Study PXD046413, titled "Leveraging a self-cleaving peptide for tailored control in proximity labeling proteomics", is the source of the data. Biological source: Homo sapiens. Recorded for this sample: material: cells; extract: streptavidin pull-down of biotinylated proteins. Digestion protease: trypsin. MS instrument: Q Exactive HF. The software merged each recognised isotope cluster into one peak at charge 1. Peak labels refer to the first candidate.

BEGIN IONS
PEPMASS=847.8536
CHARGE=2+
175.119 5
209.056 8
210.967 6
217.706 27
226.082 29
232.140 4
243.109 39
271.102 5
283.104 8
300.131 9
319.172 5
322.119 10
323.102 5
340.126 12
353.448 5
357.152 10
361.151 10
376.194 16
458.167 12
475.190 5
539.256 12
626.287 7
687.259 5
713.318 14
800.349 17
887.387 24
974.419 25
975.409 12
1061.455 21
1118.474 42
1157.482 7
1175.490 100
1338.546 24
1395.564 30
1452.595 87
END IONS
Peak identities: [(175.12, "y1+ +R"), (232.14, "y2+ +G"), (319.17, "y3+ +S"), (376.19, "y4+ +G"), (539.26, "y5+ +Y"), (626.29, "y6+ +S"), (713.32, "y7+ +S"), (800.35, "y8+ +S"), (887.39, "y9+ +S"), (974.42, "y10+ +S"), (1061.46, "y11+ +S"), (1118.47, "y12+ +G"), (1175.49, "y13+ +G"), (1338.55, "y14+ +Y"), (1395.56, "y15+ +G"), (1452.60, "y16+ +G"), (243.11, "b2+ +NQ"), (300.13, "b3+ +G"), (357.15, "b4+ +G"), (1157.48, "y13-H2O+"), (226.08, "b2-NH3+"), (283.10, "b3-NH3+"), (340.13, "b4-NH3+")]
Assignment: NQGGYGGSSSSSSYGSGR - very strong
Chemical formula: C66H99N23O30
Calculated mass: 1693.6928 Da
Precursor mass error: -0.1 ppm
Matched intensity: 83%
Measured neutral mass: 1693.693 Da
Order not fixed by the main ion series: N1-Q2